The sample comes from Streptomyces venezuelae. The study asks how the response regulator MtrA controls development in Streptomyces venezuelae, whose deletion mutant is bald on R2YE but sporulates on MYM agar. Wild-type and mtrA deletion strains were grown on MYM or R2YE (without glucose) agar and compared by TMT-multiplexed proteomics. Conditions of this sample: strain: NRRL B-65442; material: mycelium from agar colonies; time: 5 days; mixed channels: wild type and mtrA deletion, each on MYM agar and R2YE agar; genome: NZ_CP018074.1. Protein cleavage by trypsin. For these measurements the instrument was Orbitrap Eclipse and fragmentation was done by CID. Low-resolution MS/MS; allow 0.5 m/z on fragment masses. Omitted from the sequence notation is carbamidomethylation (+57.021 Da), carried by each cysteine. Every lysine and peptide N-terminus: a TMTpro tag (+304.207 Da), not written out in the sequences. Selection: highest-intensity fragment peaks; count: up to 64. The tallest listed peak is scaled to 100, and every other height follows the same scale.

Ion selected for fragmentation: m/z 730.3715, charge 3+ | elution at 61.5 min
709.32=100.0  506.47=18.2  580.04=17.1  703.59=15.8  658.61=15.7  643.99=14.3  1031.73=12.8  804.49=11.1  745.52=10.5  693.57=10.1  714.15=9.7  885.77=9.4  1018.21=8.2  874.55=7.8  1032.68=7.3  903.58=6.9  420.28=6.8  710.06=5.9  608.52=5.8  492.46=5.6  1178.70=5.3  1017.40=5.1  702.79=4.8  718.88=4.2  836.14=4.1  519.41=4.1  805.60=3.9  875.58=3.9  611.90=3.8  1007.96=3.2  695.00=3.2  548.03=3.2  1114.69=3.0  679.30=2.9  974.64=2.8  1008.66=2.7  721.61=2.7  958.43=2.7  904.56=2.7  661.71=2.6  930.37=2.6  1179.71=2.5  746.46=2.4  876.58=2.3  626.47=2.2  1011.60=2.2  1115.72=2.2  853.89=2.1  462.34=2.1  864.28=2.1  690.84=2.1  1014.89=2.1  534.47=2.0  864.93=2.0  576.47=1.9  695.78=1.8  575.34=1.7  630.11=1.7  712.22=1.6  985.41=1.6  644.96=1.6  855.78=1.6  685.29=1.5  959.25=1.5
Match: DVPEEHM[Oxidation]GAVTQLMGVR, 0.99
Calculated monoisotopic mass: 2188.0941 Da
Matched intensity: 52%
Protein match: Large ribosomal subunit assembly factor BipA (typA, A0A5P2BFR3)
Location: 435-451
Taxon: Streptomyces venezuelae
Neutral mass: 2188.093 Da
Residues whose order the peaks leave open: P3-E4, Q12-L13, M14-R17
What each peak is: b1 (420.28), y4 (462.34), b6²⁺ (506.47), b2 (519.41), b7²⁺ (580.04), b8²⁺ (608.52), b9²⁺ (643.99), y12²⁺ (658.61), b10²⁺ (693.57), y6 (703.59), y13-H2O²⁺ (714.15), b4 (745.52), b4 iso1 (746.46), y7 (804.49), y7 iso1 (805.60), y15²⁺ (836.14), b5 (874.55), b5 iso1 (875.58), y16²⁺ (885.77), y8 (903.58), y8 iso1 (904.56), y9 (974.64), b6 (1011.60), y10 (1031.73), y10 iso1 (1032.68), y11 (1178.70), y11 iso1 (1179.71)